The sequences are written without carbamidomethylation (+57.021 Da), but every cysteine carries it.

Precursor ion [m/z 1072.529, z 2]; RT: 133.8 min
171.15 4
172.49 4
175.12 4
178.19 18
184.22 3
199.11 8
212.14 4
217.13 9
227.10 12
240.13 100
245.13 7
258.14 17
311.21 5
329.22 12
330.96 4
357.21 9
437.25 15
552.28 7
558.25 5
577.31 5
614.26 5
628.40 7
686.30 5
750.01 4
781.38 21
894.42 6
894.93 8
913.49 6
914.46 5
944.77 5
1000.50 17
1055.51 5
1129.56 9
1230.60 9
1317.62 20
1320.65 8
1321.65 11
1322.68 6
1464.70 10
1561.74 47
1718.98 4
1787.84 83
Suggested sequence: GTVVPEPFSTESFTLDVYR (99%)
Mods: none | Elemental formula: C98H146N22O32 | Calculated mass: 2143.0474 Da | Backbone bonds with an ion: 12 of 18 | Protein match: UDP-N-acetylglucosamine transferase subunit ALG13 (ALG13, Q9NP73) | Residues: 44-62 | Taxon: Homo sapiens | Measured neutral mass: 2143.043 Da | Stretches of unproven order: G1-V3, P5-E6, F13-L15, V17-Y18
Fragment ions: 175.12 = y(1) | 437.25 = y(3) | 552.28 = y(4) | 913.49 = y(7) | 1000.50 = y(8) | 1129.56 = y(9) | 1230.60 = y(10) | 1317.62 = y(11) | 1464.70 = y(12) | 1561.74 = y(13) | 781.38 = y(13)^2 | 1787.84 = y(15) | 894.42 = y(15)^2 | 258.14 = b(3) | 357.21 = b(4) | 914.46 = b(9) | 240.13 = b(3)-18 | 329.22 = a(4) | 199.11 = int. PE-28 | 217.13 = int. PF-28 | 227.10 = int. PE | 245.13 = int. PF | 558.25 = int. PEPFS | 894.93 = y(15)^2 isotope

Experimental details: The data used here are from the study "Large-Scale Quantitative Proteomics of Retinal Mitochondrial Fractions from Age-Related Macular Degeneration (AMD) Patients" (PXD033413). The sample derives from Homo sapiens. Recorded for this sample: material: retinal pigment epithelium, organelle-enriched fraction; clinical group: early AMD (Minnesota Grading System stage 2). Digestion enzyme: trypsin. Tandem mass spectra were obtained on Orbitrap Fusion Lumos.